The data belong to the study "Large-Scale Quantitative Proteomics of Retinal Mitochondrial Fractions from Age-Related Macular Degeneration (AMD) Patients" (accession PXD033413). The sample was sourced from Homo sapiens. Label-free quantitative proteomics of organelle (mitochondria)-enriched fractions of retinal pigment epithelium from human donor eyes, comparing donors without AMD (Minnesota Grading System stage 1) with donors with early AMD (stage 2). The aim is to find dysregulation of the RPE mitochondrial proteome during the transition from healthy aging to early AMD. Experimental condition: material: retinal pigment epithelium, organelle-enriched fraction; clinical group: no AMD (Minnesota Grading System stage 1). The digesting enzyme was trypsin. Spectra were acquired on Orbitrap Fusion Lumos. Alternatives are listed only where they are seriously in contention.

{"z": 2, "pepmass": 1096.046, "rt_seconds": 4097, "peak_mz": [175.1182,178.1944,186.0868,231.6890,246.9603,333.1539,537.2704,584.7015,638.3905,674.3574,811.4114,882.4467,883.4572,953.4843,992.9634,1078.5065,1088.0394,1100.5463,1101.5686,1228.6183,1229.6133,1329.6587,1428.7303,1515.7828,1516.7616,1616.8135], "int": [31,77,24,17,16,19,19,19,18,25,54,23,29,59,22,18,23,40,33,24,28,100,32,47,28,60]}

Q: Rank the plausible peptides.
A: ANFELTSVTQFAAHQENKR 0.99

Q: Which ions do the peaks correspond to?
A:
  175.1182 y1+
  186.0868 b2+
  333.1539 b3+
  674.3574 y5+
  811.4114 y6+
  882.4467 y7+
  953.4843 y8+
  1100.5463 y9+
  1228.6183 y10+
  1229.6133 y10+ M+1
  1329.6587 y11+
  1428.7303 y12+
  1515.7828 y13+
  1616.8135 y14+